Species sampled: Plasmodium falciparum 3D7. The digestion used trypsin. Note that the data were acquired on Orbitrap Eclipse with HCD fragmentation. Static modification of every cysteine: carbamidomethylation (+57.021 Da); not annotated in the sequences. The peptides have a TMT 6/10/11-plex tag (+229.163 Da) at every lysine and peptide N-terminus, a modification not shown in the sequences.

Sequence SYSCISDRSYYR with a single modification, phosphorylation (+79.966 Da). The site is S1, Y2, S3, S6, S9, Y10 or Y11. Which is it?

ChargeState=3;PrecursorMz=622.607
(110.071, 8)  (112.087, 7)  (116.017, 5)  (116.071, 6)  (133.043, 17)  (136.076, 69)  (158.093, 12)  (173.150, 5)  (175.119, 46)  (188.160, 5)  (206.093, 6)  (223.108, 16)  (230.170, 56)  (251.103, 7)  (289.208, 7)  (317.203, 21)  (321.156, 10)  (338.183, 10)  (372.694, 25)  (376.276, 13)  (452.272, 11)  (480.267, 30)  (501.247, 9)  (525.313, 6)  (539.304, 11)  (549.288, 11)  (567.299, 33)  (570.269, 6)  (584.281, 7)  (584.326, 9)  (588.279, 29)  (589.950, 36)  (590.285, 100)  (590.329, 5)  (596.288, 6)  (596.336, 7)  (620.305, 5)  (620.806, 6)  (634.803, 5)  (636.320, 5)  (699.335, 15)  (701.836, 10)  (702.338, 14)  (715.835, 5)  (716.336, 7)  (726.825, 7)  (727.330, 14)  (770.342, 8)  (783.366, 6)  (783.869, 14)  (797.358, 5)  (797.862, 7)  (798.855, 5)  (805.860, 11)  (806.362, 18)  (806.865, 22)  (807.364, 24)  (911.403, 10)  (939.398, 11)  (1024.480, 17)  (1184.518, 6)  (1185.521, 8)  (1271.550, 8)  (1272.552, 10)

The site is S6, and the peptide is written SYSCIS[+79.9663]DRSYYR. Compatible with b3 at 567.299 and b4 at 727.330: S6. Not compatible: S3. Judged by y5++ at 372.694 and y4 at 588.279, the fit is to S6 and not to S9. It is S6, and not Y2, that fits b2 at 480.267, b3 at 567.299 and b4 at 727.330.

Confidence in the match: near certain
Assignments:
  112.09 immonium R-NH3
  133.04 immonium C(cam)
  136.08 immonium Y
  158.09 y1-NH3
  175.12 y1
  223.11 YS-CO internal
  230.17 cleaved tag
  251.10 YS internal
  289.21 a1
  317.20 b1
  321.16 y2-NH3
  338.18 y2
  372.69 y5++
  452.27 a2
  480.27 b2
  501.25 y3
  539.30 a3
  549.29 b3-H2O
  567.30 b3
  570.27 y4-H2O
  588.28 y4
  589.95 precursor-H3PO4+++
  699.34 a4
  715.84 b10-H3PO4++
  716.34 b10-H3PO4++ iso1
  727.33 b4
  797.36 b11-H3PO4++
  797.86 b11-H3PO4++ iso1